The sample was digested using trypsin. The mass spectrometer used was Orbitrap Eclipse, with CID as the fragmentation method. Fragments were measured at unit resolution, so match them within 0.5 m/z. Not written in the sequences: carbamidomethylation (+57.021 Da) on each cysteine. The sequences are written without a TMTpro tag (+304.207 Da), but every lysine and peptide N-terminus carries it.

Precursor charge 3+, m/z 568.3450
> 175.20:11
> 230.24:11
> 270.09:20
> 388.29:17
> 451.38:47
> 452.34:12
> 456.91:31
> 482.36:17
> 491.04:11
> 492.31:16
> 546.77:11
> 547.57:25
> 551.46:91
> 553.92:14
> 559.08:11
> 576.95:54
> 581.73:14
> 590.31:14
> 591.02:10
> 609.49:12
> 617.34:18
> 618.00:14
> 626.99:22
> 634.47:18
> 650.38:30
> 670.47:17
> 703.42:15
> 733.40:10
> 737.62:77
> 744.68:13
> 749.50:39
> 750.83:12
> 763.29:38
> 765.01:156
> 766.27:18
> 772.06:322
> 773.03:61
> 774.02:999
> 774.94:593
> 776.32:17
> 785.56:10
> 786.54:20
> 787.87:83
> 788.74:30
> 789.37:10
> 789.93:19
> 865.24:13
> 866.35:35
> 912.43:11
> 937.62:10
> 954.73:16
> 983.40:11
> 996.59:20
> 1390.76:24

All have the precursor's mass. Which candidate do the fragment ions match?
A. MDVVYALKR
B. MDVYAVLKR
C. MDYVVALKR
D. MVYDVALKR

The answer is MDVVYALKR, option A. b and y ions matched to peaks: 10 for A, 7 for B, 7 for C and 5 for D.

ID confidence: 99%
Peak identities: 456.91 = b5++, 551.46 = b2, 576.95 = y7++, 650.38 = b3, 749.50 = b4, 765.01 = b8++